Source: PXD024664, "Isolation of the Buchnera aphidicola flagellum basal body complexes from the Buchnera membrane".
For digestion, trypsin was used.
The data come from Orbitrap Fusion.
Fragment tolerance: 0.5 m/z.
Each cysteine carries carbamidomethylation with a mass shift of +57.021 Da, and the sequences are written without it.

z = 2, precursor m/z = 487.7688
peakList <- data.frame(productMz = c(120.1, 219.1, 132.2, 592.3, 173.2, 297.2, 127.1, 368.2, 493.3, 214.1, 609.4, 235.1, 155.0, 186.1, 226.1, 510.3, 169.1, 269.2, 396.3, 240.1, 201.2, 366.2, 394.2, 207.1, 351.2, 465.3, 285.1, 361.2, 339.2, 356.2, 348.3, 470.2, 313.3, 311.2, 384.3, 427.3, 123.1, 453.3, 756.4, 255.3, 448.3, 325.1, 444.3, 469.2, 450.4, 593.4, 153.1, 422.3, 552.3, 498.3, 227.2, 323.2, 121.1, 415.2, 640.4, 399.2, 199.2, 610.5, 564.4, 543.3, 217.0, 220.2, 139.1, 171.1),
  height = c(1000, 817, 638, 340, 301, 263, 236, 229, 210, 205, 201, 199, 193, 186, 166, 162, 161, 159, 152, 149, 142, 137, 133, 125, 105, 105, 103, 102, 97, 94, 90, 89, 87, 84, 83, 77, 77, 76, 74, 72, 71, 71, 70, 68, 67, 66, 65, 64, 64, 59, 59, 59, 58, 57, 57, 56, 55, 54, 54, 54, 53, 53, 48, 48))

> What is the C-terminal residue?
Residue: leucine or isoleucine (L/I).

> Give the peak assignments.
132.2 y1 +L
219.1 y2 +S
366.2 y3 +F
465.3 y4 +V
155.0 b2 +GP
226.1 b3 +A
297.2 b4 +A
396.3 b5 +V
510.3 b6 +N
609.4 b7 +V
756.4 b8 +F
448.3 y4-17
493.3 b6-17
592.3 b7-17
127.1 a2
269.2 a4
368.2 a5
120.1 F immonium
593.4 b7-17 13C
610.5 b7 13C

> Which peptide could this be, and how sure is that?
GPAAVNVFSL - 99%

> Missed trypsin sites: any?
Missed cleavages: none.

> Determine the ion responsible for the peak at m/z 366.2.
m/z 366.2 is assigned as y3, that is, the last 3 residues (FSL), charge 1+.

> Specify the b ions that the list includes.
b2, b3, b4, b5, b6, b7 and b8.